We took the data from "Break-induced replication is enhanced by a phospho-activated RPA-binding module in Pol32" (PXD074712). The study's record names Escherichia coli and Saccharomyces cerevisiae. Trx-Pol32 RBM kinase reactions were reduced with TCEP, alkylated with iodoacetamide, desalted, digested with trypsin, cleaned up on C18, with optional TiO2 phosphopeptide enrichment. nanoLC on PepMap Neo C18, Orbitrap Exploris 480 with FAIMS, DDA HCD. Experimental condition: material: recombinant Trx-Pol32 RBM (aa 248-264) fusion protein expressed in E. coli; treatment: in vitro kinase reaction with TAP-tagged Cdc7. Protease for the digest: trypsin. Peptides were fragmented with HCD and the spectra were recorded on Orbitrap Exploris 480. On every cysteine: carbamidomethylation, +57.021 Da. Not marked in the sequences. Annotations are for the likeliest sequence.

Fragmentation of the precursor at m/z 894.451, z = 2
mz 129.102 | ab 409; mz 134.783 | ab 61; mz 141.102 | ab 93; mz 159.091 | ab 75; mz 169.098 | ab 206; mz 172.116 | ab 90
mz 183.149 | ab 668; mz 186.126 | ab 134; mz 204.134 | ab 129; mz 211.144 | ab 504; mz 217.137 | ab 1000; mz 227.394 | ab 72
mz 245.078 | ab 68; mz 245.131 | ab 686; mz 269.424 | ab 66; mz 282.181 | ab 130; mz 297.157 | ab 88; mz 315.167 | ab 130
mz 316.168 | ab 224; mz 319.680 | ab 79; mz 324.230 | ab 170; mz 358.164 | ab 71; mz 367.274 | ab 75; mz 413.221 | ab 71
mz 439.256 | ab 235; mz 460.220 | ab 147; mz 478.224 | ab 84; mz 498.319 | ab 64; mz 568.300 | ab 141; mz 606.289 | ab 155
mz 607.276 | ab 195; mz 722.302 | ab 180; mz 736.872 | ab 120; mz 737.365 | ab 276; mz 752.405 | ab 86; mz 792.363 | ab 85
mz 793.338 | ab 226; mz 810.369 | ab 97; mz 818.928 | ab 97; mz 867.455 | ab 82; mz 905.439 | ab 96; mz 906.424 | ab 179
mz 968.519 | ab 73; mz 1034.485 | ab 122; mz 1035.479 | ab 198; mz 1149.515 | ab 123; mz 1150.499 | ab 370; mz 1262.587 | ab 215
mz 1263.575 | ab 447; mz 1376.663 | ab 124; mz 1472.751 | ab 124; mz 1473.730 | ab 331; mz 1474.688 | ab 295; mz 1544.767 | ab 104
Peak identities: none
Candidate: none found
Measured neutral mass: 1786.887 Da